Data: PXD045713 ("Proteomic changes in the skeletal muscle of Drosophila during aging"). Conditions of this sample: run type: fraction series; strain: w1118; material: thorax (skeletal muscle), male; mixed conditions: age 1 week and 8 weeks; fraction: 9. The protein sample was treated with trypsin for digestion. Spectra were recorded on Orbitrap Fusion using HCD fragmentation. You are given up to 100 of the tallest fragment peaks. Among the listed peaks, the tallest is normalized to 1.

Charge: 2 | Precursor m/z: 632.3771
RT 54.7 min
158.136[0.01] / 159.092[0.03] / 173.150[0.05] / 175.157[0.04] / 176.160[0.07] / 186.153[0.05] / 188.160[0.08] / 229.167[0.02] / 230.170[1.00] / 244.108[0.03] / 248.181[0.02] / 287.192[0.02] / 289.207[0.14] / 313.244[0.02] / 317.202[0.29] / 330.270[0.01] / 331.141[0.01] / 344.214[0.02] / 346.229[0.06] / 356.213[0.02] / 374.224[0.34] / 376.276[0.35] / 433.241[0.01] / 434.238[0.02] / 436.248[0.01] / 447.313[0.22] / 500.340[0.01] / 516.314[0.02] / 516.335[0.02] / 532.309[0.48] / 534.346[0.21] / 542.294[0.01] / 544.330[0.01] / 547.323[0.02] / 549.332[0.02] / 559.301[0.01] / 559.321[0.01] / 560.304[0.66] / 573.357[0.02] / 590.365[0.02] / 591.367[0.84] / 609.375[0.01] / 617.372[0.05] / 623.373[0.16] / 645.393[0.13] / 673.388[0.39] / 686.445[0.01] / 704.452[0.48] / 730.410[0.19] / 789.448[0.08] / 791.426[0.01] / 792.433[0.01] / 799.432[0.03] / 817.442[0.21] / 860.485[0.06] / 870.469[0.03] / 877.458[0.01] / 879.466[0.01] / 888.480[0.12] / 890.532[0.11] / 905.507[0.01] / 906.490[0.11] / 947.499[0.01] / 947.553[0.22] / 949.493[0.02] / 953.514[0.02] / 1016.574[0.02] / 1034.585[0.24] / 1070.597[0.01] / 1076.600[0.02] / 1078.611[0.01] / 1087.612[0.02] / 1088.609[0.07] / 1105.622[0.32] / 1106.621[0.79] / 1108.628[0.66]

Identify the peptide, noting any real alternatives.
[TMT6plex]-SGWLGSAK[TMT6plex]
ID confidence: confident

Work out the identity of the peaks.
159.09 Imm-W; 230.17 intact tag; 244.11 GW internal; 289.21 a1; 317.20 b1; 344.21 y5-NH3++; 346.23 a2; 356.21 b2-H2O; 374.22 b2; 376.28 y1; 447.31 y2; 516.34 y3-H2O; 532.31 a3; 534.35 y3; 542.29 b3-H2O; 560.30 b3; 573.36 y4-H2O; 591.37 y4; 623.37 precursor-H2O++; 645.39 a4; 673.39 b4; 686.45 y5-H2O; 704.45 y5; 730.41 b5; 789.45 a6; 799.43 b6-H2O; 817.44 b6; 860.49 a7; 870.47 b7-H2O; 888.48 b7; 890.53 y6; 947.55 y7

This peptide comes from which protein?
Isoform F of Synapse-associated protein of 47 kDa (Sap47, Q960T2-4), residues 72 to 79 (shared; other genes: 4).

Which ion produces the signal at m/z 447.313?
That peak, m/z 447.313, is y2: the last 2 residues (AK), charge 1+.

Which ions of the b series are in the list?
b1, b2, b3, b4, b5, b6 and b7.

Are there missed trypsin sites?
No site was missed.